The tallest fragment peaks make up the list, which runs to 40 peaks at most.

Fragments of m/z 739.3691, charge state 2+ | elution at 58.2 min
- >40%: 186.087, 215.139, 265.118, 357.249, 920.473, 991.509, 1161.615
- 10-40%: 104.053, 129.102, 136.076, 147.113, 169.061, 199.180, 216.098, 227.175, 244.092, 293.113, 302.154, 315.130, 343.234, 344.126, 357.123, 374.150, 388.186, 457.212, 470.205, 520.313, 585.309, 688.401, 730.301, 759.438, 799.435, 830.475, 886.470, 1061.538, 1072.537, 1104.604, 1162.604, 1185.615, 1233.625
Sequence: ANMGLAGDEVYPLK (confident)
Mods: none; Monoisotopic mass: 1476.7283 Da; Mass error: -3.1 ppm; Cleavages seen: 8 of 13; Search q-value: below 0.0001; Protein: TonB-dependent receptor (Pden_2610, A1B5A3); Neutral mass: 1476.724 Da; Residues the ladder does not order: A1-N2, G7-V10, P12-L13
Peak labels:
ion	m/z
Imm-M	104.053
y1-H2O	129.102
Imm-Y	136.076
y1	147.113
b2-NH3	169.061
b2	186.087
internal-AGD	244.092
internal-MGL	302.154
b4-NH3	357.123
y3	357.249
b4	374.150
b5-NH3	470.205
y4	520.313
y8	920.473
y9	991.509
y10	1104.604
y11	1161.615

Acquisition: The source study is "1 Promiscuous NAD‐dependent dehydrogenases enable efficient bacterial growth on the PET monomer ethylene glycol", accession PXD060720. Sample from Paracoccus denitrificans SD1. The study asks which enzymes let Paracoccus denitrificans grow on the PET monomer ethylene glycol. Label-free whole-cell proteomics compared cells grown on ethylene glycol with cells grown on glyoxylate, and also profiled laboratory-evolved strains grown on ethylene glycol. Experimental condition: material: cells. Digestion: trypsin. MS2 spectra: HCD, acquired on Orbitrap Exploris 480.